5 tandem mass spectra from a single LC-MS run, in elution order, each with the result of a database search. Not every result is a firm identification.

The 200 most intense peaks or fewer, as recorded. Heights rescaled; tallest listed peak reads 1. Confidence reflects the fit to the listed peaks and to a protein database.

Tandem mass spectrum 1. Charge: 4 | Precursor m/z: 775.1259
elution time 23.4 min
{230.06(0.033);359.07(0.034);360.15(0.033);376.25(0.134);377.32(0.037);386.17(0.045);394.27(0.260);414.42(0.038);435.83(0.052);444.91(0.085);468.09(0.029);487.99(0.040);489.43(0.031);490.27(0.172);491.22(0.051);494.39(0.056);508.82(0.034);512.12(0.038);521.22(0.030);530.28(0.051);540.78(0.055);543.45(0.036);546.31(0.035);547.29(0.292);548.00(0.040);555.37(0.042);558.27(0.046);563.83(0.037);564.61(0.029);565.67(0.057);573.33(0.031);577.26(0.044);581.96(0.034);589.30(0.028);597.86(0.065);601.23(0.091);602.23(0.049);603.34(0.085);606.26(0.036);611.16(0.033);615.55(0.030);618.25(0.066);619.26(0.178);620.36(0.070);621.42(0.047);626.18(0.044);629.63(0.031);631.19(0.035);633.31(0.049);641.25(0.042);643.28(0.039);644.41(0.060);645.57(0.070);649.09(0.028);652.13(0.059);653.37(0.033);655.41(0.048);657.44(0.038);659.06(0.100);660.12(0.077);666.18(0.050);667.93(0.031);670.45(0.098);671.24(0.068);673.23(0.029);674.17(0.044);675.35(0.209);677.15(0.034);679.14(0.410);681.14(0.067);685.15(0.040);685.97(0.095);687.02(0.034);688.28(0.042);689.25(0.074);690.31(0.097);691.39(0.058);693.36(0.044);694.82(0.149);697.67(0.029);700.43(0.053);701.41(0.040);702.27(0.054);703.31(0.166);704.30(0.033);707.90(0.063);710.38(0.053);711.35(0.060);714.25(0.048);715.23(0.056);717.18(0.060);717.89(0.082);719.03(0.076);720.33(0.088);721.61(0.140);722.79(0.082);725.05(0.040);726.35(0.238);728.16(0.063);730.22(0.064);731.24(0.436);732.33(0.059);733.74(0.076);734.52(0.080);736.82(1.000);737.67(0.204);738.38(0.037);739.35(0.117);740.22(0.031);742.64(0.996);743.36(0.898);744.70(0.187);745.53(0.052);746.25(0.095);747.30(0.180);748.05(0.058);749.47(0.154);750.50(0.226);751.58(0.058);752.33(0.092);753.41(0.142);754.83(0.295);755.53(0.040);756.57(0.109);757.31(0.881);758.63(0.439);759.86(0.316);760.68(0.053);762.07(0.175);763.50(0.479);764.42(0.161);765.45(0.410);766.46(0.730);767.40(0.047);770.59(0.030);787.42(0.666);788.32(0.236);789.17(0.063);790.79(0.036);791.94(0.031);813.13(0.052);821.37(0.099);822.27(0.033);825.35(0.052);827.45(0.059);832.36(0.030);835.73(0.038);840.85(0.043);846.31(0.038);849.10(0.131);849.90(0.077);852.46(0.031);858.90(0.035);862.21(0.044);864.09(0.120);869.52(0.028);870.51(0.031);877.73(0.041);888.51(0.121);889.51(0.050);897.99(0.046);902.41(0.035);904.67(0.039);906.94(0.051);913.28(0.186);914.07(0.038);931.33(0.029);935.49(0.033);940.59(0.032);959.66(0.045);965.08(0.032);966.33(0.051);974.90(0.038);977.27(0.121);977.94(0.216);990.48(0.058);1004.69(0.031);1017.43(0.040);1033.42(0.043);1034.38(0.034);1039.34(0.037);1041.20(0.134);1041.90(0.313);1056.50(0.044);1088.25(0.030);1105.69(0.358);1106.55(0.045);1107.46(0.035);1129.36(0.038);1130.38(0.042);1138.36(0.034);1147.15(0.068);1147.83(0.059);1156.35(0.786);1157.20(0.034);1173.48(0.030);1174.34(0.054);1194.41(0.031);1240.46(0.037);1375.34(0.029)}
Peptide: (+229.16)-M(+15.99)QVDQ(+0.98)EEPHVEEQQQQTPAENK(+229.16)
Probability: 0.35
Also possible: (+229.16)-M(+15.99)Q(+0.98)VDQEEPHVEEQQQQTPAENK(+229.16) (prob. 0.20); (+229.16)-M(+15.99)QVDQEEPHVEEQ(+0.98)QQQTPAENK(+229.16) (prob. 0.20); (+229.16)-M(+15.99)QVDQEEPHVEEQQ(+0.98)QQTPAENK(+229.16) (prob. 0.10)
Peaks accounted for (top candidate):
376.25  y1
394.27  y5(2+)
444.91  y6(2+)
490.27  y2
491.22  y2 iso1
619.26  y3
620.36  y3 iso1
690.31  y4
691.39  y4 iso1
720.33  b10(2+)
756.57  y11-H2O(2+)
765.45  y11(2+)
787.42  y5
788.32  y5 iso1
888.51  y6
889.51  y6 iso1
913.28  b13(2+)
977.94  b14(2+)
1041.90  b15(2+)
1105.69  b16(2+)
1156.35  b17(2+)

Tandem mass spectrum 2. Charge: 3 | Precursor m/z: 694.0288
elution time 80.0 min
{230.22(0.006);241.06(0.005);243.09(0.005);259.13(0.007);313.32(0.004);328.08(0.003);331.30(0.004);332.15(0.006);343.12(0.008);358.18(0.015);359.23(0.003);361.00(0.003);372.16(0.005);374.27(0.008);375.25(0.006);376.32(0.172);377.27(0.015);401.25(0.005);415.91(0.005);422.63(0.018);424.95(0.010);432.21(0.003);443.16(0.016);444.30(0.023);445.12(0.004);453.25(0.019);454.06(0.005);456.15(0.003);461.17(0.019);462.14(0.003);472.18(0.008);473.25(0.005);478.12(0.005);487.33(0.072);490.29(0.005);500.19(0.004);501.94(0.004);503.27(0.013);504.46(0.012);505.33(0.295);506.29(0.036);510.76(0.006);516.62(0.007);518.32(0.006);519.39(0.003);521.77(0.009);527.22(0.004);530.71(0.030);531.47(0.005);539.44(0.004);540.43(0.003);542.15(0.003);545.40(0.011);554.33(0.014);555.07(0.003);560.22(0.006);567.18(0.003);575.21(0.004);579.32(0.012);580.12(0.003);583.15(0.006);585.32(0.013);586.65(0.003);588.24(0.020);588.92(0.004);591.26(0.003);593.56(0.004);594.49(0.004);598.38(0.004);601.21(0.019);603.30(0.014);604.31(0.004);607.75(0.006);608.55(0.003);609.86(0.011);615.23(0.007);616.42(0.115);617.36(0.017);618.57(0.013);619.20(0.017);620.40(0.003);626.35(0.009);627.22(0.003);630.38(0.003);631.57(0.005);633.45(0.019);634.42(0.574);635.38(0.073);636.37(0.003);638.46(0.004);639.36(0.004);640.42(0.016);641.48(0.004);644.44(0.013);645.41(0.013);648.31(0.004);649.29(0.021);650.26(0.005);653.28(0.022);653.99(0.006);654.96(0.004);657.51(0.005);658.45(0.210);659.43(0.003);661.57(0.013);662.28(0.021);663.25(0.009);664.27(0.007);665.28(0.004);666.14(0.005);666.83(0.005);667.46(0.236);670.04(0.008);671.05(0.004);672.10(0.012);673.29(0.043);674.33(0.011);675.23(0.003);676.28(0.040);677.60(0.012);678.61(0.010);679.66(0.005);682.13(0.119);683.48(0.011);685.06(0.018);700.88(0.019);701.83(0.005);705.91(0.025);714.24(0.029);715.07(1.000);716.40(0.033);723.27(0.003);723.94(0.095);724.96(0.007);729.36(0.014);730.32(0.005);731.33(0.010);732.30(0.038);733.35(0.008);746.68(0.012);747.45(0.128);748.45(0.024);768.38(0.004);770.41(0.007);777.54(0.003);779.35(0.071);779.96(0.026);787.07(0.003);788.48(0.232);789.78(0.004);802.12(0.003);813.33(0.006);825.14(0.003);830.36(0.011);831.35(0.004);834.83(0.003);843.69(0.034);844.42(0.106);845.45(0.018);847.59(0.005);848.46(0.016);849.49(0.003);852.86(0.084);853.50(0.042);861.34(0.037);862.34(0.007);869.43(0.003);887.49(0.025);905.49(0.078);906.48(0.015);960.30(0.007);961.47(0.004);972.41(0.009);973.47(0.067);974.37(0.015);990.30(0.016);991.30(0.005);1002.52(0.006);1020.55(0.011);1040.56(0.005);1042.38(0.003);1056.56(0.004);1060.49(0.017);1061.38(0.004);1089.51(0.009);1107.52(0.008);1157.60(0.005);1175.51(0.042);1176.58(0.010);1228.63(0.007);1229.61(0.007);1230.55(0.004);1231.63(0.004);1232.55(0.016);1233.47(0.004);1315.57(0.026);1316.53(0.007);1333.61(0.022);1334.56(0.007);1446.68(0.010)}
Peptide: (+229.16)-DSALVEESN(+0.98)GTLEEK(+229.16)
Probability: 0.99
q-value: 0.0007; From protein: tRNA (adenine(58)-N(1))-methyltransferase non-catalytic subunit TRM6 (TRMT6, Q9UJA5); Position in protein: 281-295
Peaks accounted for:
376.32  y1
377.27  y1 iso1
505.33  y2
506.29  y2 iso1
530.71  b8(2+)
616.42  b4
617.36  b4 iso1
634.42  y3
635.38  y3 iso1
658.45  b11-H2O(2+)
667.46  b11(2+)
715.07  b12-H2O(2+)
723.94  b12(2+) or y11-H2O(2+)
747.45  y4
748.45  y4 iso1
779.35  b13-H2O(2+)
788.48  b13(2+)
844.42  b6
845.45  b6 iso1
852.86  b14(2+)
887.49  y6-H2O
905.49  y6
906.48  y6 iso1
973.47  b7
974.37  b7 iso1
1175.51  b9
1176.58  b9 iso1
1315.57  b11-H2O
1316.53  b11-H2O iso1
1333.61  b11
1334.56  b11 iso1

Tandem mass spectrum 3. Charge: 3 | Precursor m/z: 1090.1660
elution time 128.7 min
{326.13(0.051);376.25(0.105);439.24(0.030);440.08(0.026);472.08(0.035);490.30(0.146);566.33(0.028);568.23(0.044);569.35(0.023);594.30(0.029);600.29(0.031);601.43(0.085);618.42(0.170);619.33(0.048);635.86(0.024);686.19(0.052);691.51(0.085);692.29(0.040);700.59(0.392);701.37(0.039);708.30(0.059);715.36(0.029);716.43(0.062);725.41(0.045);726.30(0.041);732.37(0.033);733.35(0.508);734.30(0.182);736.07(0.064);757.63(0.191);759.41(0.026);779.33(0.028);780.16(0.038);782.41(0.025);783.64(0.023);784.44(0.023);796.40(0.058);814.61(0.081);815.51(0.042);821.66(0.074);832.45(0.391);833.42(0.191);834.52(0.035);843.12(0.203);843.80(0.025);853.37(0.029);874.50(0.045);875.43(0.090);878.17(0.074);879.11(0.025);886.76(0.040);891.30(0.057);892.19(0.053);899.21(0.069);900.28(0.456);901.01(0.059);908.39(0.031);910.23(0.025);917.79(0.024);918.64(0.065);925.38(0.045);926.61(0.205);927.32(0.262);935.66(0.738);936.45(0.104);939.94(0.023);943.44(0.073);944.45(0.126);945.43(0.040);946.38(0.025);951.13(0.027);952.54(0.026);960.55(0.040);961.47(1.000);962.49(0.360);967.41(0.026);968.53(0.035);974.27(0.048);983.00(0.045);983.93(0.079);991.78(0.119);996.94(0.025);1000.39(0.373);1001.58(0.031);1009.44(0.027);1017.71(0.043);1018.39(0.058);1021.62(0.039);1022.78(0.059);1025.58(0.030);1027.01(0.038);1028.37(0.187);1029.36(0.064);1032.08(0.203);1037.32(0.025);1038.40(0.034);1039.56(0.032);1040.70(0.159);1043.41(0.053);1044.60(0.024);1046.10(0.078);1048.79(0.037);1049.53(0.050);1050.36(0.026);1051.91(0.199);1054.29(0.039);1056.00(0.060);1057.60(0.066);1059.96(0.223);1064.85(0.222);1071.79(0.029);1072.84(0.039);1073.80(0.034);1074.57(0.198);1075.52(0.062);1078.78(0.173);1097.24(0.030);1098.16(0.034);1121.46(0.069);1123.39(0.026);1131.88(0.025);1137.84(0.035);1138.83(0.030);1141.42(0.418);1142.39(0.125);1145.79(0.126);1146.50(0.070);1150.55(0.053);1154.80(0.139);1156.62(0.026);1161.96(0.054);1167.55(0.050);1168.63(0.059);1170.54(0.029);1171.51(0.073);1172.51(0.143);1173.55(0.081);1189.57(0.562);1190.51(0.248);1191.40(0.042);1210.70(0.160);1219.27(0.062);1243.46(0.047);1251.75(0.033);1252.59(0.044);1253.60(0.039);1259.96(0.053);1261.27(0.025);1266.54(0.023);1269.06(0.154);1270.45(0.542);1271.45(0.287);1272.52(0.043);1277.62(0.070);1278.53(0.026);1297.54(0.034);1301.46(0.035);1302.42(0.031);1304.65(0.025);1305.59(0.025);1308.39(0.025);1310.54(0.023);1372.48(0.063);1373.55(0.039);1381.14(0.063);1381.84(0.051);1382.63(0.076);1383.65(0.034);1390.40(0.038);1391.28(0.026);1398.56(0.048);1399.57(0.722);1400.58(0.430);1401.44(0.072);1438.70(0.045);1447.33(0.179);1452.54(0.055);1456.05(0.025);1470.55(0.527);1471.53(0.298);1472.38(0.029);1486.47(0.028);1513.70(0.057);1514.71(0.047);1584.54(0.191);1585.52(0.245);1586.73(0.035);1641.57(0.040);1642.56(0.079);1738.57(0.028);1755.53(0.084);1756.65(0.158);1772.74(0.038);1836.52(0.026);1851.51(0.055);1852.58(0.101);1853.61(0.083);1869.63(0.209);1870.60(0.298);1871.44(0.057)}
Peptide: (+229.16)-EES(+79.97)EDELEEANGNNPIDIEVDQNK(+229.16)
Probability: 0.95
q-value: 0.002; From protein: REST corepressor 1 (RCOR1, Q9UKL0); Position in protein: 258-281
Peaks accounted for:
376.25  y1
490.30  y2
618.42  y3
619.33  y3 iso1
715.36  y4-H2O
733.35  y4
734.30  y4 iso1
757.63  y11(2+)
814.61  y12(2+)
832.45  y5
833.42  y5 iso1
843.12  y13(2+)
899.21  b5
900.28  y14(2+)
926.61  y15-H2O(2+) or b14-H2O(2+)
935.66  y15(2+) or b14(2+)
943.44  y6-H2O
944.45  y6-NH3
945.43  y6-NH3 iso1
961.47  y6
962.49  y6 iso1
1000.39  y16(2+)
1028.37  b6
1029.36  b6 iso1
1040.70  b16(2+)
1043.41  b7-H3PO4
1044.60  b7-H3PO4 iso1
1064.85  y17(2+)
1074.57  y7
1075.52  y7 iso1
1123.39  b7-H2O
1141.42  b7
1142.39  b7 iso1
1154.80  b18(2+)
1172.51  b8-H3PO4 or y8-NH3
1189.57  y8
1190.51  y8 iso1
1270.45  b8
1271.45  b8 iso1
1399.57  b9 or y10
1447.33  b23(2+) or y23-NH3(2+)
1452.54  b10-H2O
1470.55  b10
1471.53  b10 iso1
1513.70  y11
1514.71  y11 iso1
1584.54  b11
1641.57  b12
1755.53  b13
1869.63  b14
1870.60  b14 iso1

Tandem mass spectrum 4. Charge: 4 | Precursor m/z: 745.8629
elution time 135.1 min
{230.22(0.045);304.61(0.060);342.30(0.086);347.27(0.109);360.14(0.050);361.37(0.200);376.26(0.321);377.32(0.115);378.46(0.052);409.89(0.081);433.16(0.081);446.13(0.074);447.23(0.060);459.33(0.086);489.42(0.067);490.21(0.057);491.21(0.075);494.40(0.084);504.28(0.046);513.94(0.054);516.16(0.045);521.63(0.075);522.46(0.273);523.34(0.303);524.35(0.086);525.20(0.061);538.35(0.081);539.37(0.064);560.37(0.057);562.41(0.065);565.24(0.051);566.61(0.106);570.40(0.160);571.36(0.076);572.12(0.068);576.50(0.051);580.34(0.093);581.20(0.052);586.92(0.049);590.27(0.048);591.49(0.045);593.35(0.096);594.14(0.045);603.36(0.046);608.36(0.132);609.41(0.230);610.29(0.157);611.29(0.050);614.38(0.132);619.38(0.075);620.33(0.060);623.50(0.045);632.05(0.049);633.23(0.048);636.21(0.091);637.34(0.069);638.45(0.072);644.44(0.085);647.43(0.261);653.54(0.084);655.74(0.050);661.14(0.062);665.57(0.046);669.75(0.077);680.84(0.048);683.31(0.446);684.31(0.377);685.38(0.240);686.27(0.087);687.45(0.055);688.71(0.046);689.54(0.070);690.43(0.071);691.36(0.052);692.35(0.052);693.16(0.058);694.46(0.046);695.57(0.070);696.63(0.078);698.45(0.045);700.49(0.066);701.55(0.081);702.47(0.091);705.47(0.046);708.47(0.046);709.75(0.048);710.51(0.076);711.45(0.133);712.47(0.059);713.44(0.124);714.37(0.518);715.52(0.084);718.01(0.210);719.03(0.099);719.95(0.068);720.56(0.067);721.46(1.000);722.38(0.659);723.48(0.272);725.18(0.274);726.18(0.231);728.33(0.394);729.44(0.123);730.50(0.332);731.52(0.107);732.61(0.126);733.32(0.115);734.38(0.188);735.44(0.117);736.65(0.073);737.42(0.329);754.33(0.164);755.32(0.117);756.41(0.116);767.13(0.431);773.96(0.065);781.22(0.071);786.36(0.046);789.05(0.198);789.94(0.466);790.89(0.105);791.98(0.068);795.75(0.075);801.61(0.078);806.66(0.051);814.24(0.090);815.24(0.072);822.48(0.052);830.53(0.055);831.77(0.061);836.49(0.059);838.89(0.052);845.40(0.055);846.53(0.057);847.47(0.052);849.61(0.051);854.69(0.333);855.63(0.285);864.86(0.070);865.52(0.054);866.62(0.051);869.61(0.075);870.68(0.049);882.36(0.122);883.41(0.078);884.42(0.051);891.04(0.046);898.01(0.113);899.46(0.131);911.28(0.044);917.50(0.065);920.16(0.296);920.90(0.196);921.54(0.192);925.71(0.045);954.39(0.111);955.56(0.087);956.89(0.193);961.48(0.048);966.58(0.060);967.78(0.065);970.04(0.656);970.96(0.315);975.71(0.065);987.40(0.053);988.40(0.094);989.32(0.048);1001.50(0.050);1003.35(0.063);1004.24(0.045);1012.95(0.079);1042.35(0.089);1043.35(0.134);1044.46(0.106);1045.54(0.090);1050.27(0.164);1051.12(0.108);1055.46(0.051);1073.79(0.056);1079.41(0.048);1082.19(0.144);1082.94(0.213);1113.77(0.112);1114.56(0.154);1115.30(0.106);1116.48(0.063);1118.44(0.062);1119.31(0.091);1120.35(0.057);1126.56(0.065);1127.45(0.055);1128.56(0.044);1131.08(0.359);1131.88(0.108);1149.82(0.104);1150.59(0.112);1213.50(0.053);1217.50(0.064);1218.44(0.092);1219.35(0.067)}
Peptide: (+229.16)-HLGAIPPESGDFQEMVC(+57.02)QAC(+57.02)M(+15.99)K(+229.16) picked at isotope +1
Probability: 0.98
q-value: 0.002; From protein: Putative E3 ubiquitin-protein ligase UBR7 (UBR7, Q8N806); Position in protein: 166-187
Peaks accounted for:
361.37  b5(2+)
376.26  y1
377.32  y1 iso1
409.89  b6(2+)
523.34  y2
524.35  y2 iso1
566.61  b9(2+)
608.36  b4
683.31  y3
721.46  b5
754.33  y4
789.94  b13(2+)
854.69  b14(2+)
882.36  y5
883.41  y5 iso1
920.16  b15(2+)
1042.35  y6
1113.77  b18(2+) or b9-H2O

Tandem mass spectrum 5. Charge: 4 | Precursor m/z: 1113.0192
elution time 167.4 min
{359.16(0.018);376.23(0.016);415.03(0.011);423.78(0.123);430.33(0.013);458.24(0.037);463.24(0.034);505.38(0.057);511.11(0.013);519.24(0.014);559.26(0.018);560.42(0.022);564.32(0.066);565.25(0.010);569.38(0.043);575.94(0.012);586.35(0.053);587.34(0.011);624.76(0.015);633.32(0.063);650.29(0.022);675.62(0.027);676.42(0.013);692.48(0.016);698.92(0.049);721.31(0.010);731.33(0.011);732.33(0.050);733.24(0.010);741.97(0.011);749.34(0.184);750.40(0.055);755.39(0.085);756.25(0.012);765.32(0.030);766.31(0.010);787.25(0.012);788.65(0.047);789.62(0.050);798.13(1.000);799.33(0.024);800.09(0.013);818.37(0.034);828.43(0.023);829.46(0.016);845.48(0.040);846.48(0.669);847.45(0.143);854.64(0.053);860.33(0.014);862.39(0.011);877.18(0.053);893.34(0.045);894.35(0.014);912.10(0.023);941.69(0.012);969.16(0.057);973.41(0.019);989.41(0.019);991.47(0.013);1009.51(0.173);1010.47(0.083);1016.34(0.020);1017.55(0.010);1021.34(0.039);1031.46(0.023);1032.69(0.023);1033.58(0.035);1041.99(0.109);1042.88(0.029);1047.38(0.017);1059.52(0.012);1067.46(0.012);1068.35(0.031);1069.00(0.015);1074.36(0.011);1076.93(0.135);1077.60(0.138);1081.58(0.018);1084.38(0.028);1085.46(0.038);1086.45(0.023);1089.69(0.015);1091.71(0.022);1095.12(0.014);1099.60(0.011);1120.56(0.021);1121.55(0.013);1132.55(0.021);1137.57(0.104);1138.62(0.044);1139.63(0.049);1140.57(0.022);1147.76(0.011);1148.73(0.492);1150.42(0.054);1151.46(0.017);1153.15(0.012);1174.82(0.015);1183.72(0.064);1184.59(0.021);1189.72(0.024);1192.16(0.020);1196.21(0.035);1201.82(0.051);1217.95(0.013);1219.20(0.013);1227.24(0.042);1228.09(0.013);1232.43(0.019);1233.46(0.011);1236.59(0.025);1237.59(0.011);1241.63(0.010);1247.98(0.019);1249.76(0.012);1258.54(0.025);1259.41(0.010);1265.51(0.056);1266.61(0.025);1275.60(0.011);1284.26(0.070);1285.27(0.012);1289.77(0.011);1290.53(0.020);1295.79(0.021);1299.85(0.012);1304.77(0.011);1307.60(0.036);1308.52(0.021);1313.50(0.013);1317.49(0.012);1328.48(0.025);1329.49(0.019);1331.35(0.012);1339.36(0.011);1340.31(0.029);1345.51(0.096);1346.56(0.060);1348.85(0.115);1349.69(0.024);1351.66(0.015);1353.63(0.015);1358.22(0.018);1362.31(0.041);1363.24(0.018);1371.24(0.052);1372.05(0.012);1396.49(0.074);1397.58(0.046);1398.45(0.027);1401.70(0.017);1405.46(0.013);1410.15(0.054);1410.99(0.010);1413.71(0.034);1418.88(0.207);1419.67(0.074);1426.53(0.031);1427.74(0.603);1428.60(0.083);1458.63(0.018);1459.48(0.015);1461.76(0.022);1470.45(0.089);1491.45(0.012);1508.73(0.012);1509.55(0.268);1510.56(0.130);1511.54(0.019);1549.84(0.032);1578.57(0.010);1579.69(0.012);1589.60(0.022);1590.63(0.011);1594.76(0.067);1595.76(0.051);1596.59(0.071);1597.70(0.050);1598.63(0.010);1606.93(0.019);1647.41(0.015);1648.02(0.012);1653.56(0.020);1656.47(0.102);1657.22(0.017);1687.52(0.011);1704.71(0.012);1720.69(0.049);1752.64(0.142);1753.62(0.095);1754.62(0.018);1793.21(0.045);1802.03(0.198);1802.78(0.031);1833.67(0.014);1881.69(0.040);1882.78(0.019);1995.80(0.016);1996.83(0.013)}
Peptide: (+229.16)-SSDMDQQEDMISGVENSNVSENDIPFNVQYPGQTSK(+229.16) picked at isotope +1
Probability: 0.95
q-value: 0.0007; From protein: Nipped-B-like protein (NIPBL, Q6KC79); Position in protein: 367-402
Peaks accounted for:
423.78  y6(2+)
463.24  y2
564.32  y3
565.25  y3 iso1
650.29  b4
732.33  y5-NH3
733.24  y5-NH3 iso1
749.34  y5
750.40  y5 iso1
755.39  b11(2+)
765.32  b5
766.31  b5 iso1
798.13  y12(2+)
828.43  y6-H2O
846.48  y6
847.45  y6 iso1
893.34  b6
894.35  b6 iso1
1009.51  y7
1010.47  y7 iso1
1021.34  b7
1041.99  b17(2+)
1076.93  y17(2+)
1120.56  y8-NH3
1121.55  y8-NH3 iso1
1137.57  y8
1138.62  y8 iso1
1148.73  b19(2+)
1150.42  b8
1151.46  b8 iso1
1192.16  b20(2+)
1227.24  y20(2+)
1236.59  y9
1237.59  y9 iso1
1265.51  b9
1266.61  b9 iso1
1284.26  y21(2+)
1348.85  y22(2+)
1396.49  b10
1397.58  b10 iso1
1427.74  b24(2+)
1470.45  y25(2+)
1509.55  b11
1510.56  b11 iso1
1594.76  y12
1595.76  y12 iso1
1596.59  b12
1653.56  b13
1656.47  b28(2+)
1752.64  b14
1753.62  b14 iso1
1802.03  b30(2+)
1881.69  b15
1882.78  b15 iso1

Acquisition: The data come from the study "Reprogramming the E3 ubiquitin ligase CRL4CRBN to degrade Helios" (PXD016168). The origin of the sample is Homo sapiens. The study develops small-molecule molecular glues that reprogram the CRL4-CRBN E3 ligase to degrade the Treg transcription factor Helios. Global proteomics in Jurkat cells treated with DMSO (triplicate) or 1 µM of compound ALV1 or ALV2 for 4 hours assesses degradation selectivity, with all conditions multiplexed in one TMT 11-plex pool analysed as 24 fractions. Sample conditions: run type: fraction series; strain: Jurkat; material: cells; health: T-cell acute lymphoblastic leukemia cell line; time: 4 hours; tmt channels: vehicle (DMSO) x3, ALV1 1 µM, ALV2 1 µM; fraction: 1. Digestion protease: trypsin. MS instrument: Orbitrap Fusion Lumos | fragmentation: CID. Fragment masses are of low resolution, good to about 0.5 m/z.